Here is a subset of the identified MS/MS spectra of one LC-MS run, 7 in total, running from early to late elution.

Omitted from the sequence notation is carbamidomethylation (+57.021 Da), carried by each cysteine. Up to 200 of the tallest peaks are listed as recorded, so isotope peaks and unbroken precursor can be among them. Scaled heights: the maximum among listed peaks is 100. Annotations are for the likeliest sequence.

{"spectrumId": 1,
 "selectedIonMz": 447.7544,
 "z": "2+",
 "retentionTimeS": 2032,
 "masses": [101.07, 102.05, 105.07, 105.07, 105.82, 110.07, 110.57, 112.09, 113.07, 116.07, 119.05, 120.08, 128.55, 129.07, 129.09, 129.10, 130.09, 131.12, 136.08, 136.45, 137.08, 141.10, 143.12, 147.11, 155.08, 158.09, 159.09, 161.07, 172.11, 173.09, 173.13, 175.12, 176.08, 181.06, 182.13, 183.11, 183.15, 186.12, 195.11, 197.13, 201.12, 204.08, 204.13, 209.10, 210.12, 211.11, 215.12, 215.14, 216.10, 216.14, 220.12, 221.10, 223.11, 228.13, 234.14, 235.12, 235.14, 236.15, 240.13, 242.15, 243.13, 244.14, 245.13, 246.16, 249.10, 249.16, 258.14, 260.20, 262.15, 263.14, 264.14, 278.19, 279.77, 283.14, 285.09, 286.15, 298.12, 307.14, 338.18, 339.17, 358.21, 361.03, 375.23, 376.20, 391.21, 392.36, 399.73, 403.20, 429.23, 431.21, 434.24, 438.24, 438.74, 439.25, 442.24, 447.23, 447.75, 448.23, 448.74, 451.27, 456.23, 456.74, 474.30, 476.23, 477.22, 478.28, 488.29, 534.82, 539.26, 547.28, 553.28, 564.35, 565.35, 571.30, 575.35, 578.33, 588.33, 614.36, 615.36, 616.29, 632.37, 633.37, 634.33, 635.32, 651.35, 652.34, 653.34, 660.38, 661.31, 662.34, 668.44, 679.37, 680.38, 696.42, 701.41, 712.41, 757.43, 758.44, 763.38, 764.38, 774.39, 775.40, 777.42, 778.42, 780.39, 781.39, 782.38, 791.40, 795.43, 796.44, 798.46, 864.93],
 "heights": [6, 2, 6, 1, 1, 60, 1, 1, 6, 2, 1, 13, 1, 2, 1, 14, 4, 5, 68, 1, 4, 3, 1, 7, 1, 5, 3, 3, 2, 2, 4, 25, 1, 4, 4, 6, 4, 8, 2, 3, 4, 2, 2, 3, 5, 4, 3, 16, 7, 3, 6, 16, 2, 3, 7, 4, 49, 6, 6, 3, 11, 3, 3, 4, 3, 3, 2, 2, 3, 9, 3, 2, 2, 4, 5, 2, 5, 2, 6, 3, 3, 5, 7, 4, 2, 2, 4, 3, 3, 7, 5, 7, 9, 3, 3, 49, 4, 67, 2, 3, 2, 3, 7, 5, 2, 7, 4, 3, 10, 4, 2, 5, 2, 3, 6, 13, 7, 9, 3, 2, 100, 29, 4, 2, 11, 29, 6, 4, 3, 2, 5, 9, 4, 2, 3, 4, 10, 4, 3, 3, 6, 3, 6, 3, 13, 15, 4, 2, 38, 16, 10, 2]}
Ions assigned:
y1 +R 175.12
y2 +S 262.15
y3 +L 375.23
y4 +V 474.30
y5 +T 575.35
y6 +G 632.37
y7 +Y 795.43
b2 +VY 263.14
y1-NH3 158.09
y3-NH3 358.21
y6-H2O 614.36
y7-H2O 777.42
b2-H2O 245.13
a2 235.14
internal-GTV-H2O 240.13
internal-GTV 258.14
immonium R-NH3 112.09
immonium Y 136.08
immonium Y isotope 137.08
a2 isotope 236.15
b2 isotope 264.14
y6-H2O isotope 615.36
y6 isotope 633.37
y7-H2O isotope 778.42
y7 isotope 796.44
Likeliest peptide: VYGTVLSR
Probability: 0.99

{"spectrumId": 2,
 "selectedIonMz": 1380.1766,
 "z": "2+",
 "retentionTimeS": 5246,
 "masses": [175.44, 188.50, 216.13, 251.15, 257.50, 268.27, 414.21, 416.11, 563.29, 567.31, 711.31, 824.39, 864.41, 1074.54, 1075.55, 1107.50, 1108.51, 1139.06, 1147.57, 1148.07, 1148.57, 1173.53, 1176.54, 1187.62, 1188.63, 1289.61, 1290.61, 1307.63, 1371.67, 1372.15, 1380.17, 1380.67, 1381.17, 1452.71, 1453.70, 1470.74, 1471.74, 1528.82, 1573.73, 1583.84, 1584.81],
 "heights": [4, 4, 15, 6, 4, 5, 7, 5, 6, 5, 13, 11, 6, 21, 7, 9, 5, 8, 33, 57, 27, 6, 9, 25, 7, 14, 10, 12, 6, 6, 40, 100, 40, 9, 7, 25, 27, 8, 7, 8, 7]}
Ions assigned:
y5 567.31
y7 +CH 864.41
y9 +PL 1074.54
y10 +L 1187.62
y13 +PAD 1470.74
y14 +I 1583.84
b5 563.29
b10 1176.54
b11 +I 1289.61
b20 2+ 1147.57
y13-H2O 1452.71
b20-NH3 2+ 1139.06
precursor-NH3 2+ 1371.67
precursor 2+ 1380.17
internal-SK 216.13
internal-PPQCLD 711.31
y9 isotope 1075.55
b20 2+ isotope 1148.07
b20 2+ 2nd isotope 1148.57
y10 isotope 1188.63
b11 isotope 1290.61
precursor 2+ isotope 1380.67
precursor 2+ 2nd isotope 1381.17
y13-H2O isotope 1453.70
y13 isotope 1471.74
Likeliest peptide: SYSKPPQCLDIPADLPLCHTVGYK
Probability: 0.90

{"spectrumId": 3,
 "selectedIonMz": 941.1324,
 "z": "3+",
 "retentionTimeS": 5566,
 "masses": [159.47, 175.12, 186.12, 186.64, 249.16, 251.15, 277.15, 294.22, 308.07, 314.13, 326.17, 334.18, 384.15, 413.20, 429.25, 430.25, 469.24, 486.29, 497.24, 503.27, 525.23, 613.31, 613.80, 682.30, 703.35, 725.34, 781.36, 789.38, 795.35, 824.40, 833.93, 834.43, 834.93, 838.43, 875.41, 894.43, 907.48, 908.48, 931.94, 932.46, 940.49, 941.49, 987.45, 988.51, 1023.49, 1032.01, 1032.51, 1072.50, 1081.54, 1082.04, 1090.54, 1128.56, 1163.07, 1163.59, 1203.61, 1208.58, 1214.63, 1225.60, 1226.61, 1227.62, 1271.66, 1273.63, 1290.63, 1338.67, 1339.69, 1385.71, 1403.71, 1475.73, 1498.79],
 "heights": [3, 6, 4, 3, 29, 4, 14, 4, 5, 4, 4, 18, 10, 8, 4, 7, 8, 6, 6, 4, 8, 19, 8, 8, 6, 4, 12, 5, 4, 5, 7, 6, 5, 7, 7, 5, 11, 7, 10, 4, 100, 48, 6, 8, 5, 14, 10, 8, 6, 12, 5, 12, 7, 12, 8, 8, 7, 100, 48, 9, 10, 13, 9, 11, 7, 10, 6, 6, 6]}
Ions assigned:
y1 +R 175.12
y6 781.36
y7 +I 894.43
y9 +PH 1128.56
y10 +P 1225.60
y10 2+ 613.31
y11 +L 1338.67
y12 +H 1475.73
y14 2+ +NC 875.41
y15 2+ +I 931.94
y16 2+ +I 988.51
y17 2+ +S 1032.01
y18 2+ +V 1081.54
y19 2+ +Y 1163.07
b2 +LY 277.15
b3 +G 334.18
b4 +Y 497.24
y10-NH3 1208.58
y17-NH3 2+ 1023.49
b14-H2O 2+ 838.43
a2 249.16
a4 469.24
internal-HL 251.15
internal-YGY 384.15
y17 2+ isotope 1032.51
y18 2+ isotope 1082.04
y10 isotope 1226.61
y10 2nd isotope 1227.62
Likeliest peptide: LYGYYVSIINCHLPPHISNNYQR
Probability: 0.99

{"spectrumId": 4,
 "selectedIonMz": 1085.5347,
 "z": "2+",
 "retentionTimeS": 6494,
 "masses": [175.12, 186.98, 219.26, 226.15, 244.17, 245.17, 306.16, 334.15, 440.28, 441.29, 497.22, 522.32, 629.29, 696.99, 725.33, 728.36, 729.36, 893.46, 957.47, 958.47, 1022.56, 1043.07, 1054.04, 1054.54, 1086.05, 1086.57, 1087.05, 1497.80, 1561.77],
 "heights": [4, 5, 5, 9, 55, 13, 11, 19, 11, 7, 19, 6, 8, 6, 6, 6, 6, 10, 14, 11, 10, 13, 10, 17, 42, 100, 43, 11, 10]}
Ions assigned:
y2 +PK 244.17
y4 +PV 440.28
y9 957.47
b2 +WF 334.15
b3 +Y 497.22
b5 +ID 725.33
b12 2+ 729.36
y2-H2O 226.15
a2 306.16
y2 isotope 245.17
y9 isotope 958.47
Likeliest peptide: WFYIDFGGVKPM[+15.9949]GSEPVPK
Probability: 0.90

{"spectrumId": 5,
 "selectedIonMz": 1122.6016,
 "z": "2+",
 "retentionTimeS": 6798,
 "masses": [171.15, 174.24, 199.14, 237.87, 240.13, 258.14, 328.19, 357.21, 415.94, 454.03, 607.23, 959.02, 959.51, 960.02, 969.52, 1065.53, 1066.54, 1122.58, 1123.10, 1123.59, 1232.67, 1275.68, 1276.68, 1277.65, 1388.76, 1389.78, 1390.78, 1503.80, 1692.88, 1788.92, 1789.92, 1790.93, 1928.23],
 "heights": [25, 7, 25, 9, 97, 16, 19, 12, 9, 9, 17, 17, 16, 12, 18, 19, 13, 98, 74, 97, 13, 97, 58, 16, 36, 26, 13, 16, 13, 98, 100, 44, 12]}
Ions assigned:
y9 1065.53
y11 +PL 1275.68
y12 +L 1388.76
y13 +D 1503.80
y16 +PST 1788.92
y17 2+ +K 959.02
b2 +VV 199.14
b3 +E 328.19
b9 969.52
a2 171.15
internal-EK-H2O 240.13
internal-EK 258.14
internal-VEK 357.21
y9 isotope 1066.54
y11 isotope 1276.68
y12 isotope 1389.78
y12 2nd isotope 1390.78
y16 isotope 1789.92
y16 2nd isotope 1790.93
Likeliest peptide: VVEKPSTDLPLGTTFWLGQR
Probability: 0.90

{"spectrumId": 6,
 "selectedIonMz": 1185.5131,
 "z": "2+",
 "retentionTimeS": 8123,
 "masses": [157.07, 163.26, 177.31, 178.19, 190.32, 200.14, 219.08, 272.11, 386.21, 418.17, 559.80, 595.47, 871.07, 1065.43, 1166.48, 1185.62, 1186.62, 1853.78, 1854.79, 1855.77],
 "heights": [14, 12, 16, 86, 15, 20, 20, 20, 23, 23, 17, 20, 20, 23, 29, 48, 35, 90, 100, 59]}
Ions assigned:
y8 1065.43
y9 +T 1166.48
y15 1853.78
b2 +MS 219.08
b4 +AQ 418.17
b3-H2O 272.11
y15 isotope 1854.79
Likeliest peptide: MSAQVPMNMTITGCMMTFYR
Probability: 0.90

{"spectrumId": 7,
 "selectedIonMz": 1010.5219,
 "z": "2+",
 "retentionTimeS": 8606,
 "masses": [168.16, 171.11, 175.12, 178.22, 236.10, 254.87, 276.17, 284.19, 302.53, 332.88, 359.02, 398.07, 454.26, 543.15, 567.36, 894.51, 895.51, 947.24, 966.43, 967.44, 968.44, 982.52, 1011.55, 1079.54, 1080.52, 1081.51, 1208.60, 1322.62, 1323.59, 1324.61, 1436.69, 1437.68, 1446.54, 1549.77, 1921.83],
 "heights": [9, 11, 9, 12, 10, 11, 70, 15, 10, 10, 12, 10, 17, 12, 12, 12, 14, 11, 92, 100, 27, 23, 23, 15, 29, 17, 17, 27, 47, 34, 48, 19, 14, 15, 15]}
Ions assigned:
y1 +R 175.12
y2 +T 276.17
y8 966.43
y9 +I 1079.54
y11 +DQ 1322.62
b2 +AV 171.11
b3 +I 284.19
b5-H2O 454.26
b6-H2O 567.36
y8 isotope 967.44
y8 2nd isotope 968.44
Likeliest peptide: AVITSLLDQIPEMFADTR
Probability: 0.90

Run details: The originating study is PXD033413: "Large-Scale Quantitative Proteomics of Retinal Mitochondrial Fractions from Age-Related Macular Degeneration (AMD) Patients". The sample originates from Homo sapiens. Experimental condition: material: retinal pigment epithelium, organelle-enriched fraction; clinical group: early AMD (Minnesota Grading System stage 2). Cleavage enzyme: trypsin. The mass spectrometer used for acquisition was Orbitrap Fusion Lumos.